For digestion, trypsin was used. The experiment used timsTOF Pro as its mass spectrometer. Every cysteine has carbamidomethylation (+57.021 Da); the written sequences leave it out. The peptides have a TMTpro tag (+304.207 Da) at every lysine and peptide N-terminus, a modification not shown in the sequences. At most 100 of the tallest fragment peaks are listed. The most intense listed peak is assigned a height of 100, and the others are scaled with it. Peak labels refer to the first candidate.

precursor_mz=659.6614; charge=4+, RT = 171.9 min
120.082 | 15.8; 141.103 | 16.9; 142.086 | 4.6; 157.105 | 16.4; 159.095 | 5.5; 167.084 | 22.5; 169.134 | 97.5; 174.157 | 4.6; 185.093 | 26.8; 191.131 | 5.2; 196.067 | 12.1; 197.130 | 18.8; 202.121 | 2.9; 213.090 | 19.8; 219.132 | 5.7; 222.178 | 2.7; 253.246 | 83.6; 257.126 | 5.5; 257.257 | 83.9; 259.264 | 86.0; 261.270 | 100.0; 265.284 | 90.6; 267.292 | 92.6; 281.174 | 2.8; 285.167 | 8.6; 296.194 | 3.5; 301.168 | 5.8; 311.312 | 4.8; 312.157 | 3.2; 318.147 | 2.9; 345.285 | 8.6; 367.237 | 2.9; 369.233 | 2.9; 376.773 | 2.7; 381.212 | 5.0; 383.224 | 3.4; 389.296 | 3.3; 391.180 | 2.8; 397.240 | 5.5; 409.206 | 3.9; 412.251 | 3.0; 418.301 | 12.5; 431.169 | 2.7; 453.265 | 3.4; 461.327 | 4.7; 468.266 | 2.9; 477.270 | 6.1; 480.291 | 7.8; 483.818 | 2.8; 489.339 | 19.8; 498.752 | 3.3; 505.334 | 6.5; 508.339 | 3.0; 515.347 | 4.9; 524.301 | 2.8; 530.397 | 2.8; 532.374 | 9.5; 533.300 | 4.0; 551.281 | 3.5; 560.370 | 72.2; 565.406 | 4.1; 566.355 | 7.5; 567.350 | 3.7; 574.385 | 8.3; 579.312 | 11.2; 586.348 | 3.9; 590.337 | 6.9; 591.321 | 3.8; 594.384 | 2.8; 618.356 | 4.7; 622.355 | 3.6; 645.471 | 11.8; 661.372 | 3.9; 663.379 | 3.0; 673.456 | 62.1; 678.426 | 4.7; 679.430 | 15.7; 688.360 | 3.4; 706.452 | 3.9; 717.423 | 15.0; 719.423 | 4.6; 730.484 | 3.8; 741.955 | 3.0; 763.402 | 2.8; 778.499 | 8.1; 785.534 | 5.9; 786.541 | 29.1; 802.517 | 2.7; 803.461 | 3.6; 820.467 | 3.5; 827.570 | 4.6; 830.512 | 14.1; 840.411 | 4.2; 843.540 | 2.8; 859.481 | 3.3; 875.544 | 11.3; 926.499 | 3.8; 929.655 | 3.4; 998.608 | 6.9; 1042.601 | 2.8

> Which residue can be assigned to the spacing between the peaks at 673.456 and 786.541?
Gap: 113.085 | Match: leucine or isoleucine (L/I) | Residue mass: 113.084

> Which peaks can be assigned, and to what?
y2 +KD at 566.36; y3 +L at 679.43; y4 +V at 778.50; y5 +P at 875.54; b1 +L at 418.30; b2 +A at 489.34; b3 +A at 560.37; b4 +I at 673.46; b5 +I at 786.54; b7 +PD at 998.61; a3 at 532.37

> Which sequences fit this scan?
LAAIIPDPVVAPSIVPVLKD, 99%

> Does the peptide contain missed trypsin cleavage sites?
1: after K19.

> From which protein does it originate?
Cleavage stimulation factor subunit 3 (Cstf3, G3GYX4), residues 554 to 573.